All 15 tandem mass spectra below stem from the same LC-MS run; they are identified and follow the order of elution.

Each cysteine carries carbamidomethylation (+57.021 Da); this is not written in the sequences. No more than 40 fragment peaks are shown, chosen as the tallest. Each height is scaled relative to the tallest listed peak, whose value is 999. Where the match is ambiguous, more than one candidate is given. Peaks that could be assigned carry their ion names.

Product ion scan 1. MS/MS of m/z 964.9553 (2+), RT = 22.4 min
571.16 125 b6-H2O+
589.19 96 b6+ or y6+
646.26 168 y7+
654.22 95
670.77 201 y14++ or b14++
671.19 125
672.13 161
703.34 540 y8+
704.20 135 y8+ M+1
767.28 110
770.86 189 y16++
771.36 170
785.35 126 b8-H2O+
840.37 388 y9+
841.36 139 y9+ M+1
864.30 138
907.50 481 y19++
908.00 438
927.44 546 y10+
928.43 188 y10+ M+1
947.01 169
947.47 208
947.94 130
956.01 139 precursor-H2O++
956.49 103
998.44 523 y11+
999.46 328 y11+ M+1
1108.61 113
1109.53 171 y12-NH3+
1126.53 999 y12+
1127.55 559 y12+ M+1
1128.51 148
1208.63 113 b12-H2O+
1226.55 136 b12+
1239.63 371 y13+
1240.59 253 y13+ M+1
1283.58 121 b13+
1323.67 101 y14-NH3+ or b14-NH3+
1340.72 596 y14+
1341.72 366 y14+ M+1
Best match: DSGETVTIQASHGGSGAQAR
Probability correct: 0.99
Competing matches: none found
PTMs: none
Chemical formula: C76H125N27O32
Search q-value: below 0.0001
Observed mass: 1927.896 Da
Order taken from the database: S2-E4, T5-V6, G14-R20

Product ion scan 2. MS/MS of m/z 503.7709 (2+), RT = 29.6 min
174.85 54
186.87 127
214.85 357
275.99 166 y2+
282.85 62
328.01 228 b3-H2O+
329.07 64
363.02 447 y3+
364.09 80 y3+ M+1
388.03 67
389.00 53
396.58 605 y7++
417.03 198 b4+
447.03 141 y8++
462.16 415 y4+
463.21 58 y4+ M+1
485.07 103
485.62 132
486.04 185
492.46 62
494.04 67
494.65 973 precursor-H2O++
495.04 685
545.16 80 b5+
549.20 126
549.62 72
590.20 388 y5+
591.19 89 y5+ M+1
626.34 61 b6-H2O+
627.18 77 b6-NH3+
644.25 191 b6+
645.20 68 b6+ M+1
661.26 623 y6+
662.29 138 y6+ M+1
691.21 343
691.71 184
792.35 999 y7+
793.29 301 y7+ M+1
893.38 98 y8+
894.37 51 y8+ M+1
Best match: LTMAQVSTR
Probability correct: 0.99
Competing matches: none found
PTMs: none
Chemical formula: C41H75N13O14S
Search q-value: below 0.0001
Observed mass: 1005.527 Da
Order taken from the database: T8-R9

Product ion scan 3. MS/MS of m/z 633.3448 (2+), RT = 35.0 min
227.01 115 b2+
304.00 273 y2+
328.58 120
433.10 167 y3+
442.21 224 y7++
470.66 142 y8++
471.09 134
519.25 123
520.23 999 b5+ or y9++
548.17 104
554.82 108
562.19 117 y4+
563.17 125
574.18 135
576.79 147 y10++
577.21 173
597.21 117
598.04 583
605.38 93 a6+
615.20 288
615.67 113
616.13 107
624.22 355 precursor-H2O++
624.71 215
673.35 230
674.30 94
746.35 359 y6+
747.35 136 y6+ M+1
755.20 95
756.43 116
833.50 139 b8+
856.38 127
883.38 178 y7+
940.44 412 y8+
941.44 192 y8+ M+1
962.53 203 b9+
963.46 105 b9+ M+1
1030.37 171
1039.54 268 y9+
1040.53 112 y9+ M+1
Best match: LLVGHLAEEER
Probability correct: 0.99
Competing matches: none found
PTMs: none
Chemical formula: C55H92N16O18
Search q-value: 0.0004
Observed mass: 1264.675 Da
Order taken from the database: L6-A7, E10-R11

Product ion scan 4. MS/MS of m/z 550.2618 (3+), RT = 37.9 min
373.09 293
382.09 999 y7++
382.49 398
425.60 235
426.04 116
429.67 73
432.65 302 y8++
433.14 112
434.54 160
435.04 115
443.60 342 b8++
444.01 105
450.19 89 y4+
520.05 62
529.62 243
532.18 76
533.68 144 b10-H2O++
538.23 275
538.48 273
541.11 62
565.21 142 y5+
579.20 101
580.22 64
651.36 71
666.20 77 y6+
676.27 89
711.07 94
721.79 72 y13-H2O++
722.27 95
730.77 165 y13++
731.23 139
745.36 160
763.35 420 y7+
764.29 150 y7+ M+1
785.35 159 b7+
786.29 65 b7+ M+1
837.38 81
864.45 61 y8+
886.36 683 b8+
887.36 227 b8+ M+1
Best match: TSQMHSITPTDFAGR
Probability correct: 0.90
Competing matches: none found
PTMs: none
Chemical formula: C69H109N21O24S
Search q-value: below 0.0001
Observed mass: 1647.764 Da
Order taken from the database: T1-S2, Q3-I7, F12-R15

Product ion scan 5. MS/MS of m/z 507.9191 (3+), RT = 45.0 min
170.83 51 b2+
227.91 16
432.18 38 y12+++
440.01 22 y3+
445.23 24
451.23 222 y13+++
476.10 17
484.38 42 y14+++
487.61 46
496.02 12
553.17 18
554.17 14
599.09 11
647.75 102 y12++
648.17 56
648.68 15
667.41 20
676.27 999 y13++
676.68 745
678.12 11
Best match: AVGPSDQGASVLFHH
Probability correct: 0.90
Competing matches: none found
PTMs: none
Chemical formula: C67H100N20O21
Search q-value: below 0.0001
Observed mass: 1520.735 Da
Order taken from the database: P4-L12, F13-H15

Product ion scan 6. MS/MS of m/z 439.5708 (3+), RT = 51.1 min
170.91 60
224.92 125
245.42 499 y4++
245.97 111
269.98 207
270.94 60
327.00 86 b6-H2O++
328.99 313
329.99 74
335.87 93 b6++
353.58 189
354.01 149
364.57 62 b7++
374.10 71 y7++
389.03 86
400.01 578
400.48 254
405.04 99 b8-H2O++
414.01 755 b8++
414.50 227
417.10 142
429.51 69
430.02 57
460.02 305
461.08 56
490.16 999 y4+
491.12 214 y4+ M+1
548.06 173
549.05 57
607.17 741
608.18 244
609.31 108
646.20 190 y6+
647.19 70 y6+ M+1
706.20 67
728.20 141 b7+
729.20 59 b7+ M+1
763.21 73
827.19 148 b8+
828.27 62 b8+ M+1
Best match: AFHDVTGVPVFK
Probability correct: 0.90
Competing matches: none found
PTMs: none
Chemical formula: C63H93N15O16
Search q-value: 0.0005
Observed mass: 1315.691 Da
Order taken from the database: A1-V5, P9-K12

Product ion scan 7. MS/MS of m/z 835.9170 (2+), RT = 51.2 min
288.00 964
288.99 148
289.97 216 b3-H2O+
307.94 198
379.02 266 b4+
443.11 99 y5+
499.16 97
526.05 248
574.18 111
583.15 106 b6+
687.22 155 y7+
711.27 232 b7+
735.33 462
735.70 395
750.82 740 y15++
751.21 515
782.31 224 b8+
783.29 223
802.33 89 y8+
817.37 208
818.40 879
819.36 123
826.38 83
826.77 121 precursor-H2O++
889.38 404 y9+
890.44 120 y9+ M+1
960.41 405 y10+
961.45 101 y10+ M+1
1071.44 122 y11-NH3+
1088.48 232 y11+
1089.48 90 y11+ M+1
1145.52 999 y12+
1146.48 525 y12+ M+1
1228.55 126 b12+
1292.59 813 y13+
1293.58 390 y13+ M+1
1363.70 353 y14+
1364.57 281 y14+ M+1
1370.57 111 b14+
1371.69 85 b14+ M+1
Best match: GIHAFGQASDMIAAGPK
Probability correct: 0.99
Competing matches: none found
PTMs: none
Chemical formula: C73H115N21O22S
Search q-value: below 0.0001
Observed mass: 1669.819 Da
Order taken from the database: G1-I2, M11-I12, G15-K17

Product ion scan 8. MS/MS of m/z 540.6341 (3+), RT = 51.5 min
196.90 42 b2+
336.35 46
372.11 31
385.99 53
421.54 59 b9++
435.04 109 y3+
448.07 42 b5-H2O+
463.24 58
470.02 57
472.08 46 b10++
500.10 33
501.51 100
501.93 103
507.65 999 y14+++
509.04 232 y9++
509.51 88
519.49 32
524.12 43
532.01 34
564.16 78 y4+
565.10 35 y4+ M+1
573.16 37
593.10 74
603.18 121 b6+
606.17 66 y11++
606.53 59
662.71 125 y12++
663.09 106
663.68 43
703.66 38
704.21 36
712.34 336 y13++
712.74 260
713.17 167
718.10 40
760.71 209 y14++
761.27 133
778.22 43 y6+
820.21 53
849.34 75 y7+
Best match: VPVLGHPAATLEPYR
Probability correct: 0.99
Competing matches: none found
PTMs: none
Chemical formula: C75H118N20O20
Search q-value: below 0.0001
Observed mass: 1618.880 Da
Order taken from the database: G5-H6, P7-A8, P13-R15

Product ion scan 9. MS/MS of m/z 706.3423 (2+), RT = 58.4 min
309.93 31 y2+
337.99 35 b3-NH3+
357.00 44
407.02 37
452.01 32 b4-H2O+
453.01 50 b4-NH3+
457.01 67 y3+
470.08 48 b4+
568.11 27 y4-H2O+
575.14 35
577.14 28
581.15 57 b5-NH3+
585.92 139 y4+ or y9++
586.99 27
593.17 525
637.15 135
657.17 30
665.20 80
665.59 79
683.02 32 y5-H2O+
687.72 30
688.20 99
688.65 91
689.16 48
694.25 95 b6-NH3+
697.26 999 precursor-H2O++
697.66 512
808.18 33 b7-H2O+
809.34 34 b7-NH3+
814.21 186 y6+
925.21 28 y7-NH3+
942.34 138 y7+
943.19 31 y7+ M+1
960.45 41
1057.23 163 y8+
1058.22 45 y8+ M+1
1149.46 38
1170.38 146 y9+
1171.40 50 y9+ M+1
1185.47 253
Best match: QILDQLDEM[Oxidation]YK
Probability correct: 0.99
Competing matches: none found
PTMs: oxidation on M9
Chemical formula: C61H98N14O22S
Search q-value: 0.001
Observed mass: 1410.670 Da
Order taken from the database: Q1-I2, L6-E8, Y10-K11

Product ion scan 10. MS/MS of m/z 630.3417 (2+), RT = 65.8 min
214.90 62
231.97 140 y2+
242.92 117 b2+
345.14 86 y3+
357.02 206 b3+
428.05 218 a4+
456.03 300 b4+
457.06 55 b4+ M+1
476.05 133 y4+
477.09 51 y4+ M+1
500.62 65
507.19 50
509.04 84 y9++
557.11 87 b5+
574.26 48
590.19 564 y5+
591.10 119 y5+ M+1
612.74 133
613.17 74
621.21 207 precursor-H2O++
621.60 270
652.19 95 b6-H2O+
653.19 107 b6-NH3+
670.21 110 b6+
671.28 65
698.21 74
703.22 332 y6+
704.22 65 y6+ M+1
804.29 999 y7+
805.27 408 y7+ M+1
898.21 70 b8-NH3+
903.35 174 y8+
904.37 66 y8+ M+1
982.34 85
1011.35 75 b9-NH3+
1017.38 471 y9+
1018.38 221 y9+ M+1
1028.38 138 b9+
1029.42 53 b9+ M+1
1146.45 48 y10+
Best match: LENVTLNMLGR
Probability correct: 0.99
Competing matches: none found
PTMs: none
Chemical formula: C53H94N16O17S
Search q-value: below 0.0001
Observed mass: 1258.669 Da
Order taken from the database: G10-R11

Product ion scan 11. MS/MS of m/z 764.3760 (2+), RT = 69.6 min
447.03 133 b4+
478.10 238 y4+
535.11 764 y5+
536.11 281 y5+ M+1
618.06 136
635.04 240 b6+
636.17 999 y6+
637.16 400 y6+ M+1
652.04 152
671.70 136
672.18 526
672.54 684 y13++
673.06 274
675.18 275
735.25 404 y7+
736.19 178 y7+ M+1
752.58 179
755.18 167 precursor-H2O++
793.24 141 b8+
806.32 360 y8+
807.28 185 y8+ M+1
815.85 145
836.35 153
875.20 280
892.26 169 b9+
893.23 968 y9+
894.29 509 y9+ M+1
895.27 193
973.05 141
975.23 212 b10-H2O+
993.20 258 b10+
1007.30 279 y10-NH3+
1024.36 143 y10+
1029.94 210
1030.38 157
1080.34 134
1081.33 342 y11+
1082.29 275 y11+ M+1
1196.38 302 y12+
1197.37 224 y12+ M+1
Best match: IAFDGMSAVTGPYAK
Probability correct: 0.99
Competing matches: none found
PTMs: none
Chemical formula: C69H106N16O21S
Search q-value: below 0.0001
Observed mass: 1526.737 Da
Order taken from the database: I1-A2, P12-K15

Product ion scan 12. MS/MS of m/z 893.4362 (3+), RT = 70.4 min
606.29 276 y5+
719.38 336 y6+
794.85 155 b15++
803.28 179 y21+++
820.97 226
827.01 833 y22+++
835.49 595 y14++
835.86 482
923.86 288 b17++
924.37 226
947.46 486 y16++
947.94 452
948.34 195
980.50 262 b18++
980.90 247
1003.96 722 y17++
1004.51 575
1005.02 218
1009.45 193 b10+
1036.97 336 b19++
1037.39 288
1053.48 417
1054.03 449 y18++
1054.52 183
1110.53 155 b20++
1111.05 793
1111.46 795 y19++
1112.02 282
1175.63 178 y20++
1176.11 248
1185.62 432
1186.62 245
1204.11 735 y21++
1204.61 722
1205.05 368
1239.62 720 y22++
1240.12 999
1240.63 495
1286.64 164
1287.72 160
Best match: AEAGEDVLSHPHSEEEEILFAQIK
Probability correct: 0.99
Competing matches: none found
PTMs: none
Chemical formula: C117H180N30O42
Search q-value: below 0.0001
Observed mass: 2677.287 Da
Order taken from the database: A1-E2, S9-H10, P11-E15, A21-K24

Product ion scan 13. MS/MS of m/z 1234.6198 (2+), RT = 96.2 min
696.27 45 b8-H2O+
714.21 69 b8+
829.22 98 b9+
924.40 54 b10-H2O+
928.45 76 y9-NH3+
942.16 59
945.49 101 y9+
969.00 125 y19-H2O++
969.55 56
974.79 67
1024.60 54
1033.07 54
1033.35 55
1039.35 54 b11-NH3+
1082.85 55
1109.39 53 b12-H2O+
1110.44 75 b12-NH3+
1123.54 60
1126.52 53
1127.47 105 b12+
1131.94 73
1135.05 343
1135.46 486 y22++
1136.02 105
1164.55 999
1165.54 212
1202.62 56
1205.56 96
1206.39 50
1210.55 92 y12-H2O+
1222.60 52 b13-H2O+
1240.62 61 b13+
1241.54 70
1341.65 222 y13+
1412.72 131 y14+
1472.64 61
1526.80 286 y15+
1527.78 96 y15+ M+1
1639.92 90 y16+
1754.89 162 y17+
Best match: AGAANETVDINAIPADAM[Oxidation]VLDVGPK
Probability correct: 0.90
Competing matches: none found
PTMs: oxidation on M18
Chemical formula: C105H174N28O38S
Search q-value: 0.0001
Observed mass: 2467.225 Da
Order taken from the database: A1-A3, A4-V8, P14-D16, A17-K25

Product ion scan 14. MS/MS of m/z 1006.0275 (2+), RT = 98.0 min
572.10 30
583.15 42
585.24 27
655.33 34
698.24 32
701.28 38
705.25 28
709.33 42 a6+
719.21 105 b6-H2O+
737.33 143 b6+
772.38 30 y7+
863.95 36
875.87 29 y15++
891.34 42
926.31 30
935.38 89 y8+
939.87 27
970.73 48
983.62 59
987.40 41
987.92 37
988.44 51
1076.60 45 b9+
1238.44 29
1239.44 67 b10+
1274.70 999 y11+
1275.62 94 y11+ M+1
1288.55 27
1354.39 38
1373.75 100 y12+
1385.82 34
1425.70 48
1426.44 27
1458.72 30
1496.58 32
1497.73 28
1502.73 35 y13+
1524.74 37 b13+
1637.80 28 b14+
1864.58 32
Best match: LFTM[Oxidation]EVPEIYDGIIQVK
Probability correct: 0.99
Competing matches: none found
PTMs: oxidation on M4
Chemical formula: C93H147N19O28S
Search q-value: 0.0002
Observed mass: 2010.040 Da
Order taken from the database: L1-F2, T3-M4, P7-I9, D11-I13, Q15-K17

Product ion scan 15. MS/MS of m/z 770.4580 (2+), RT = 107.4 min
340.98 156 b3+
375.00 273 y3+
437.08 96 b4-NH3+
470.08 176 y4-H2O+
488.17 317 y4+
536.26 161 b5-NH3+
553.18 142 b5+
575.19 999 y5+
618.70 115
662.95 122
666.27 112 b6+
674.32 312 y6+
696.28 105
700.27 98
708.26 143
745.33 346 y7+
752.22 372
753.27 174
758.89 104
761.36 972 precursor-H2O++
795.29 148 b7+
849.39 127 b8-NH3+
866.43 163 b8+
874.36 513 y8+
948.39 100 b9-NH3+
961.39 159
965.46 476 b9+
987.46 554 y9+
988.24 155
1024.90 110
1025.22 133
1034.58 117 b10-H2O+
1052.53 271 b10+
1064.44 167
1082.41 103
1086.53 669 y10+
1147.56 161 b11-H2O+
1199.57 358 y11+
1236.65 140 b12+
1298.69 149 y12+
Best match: QLVIVLEAVSLAER
Probability correct: 0.99
Competing matches: none found
PTMs: none
Chemical formula: C69H122N18O21
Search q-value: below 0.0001
Observed mass: 1538.901 Da
Order taken from the database: Q1-L2, E13-R14

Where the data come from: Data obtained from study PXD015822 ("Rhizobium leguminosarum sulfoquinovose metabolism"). In terms of species, the sample is from Rhizobium cf. leguminosarum. Conditions of this sample: material: whole cell lysate; treatment: sulfoquinovose. The protease used was trypsin. Fragmentation was carried out by CID, with LTQ Orbitrap Elite as the instrument. Fragment masses are of low resolution, good to about 0.5 m/z.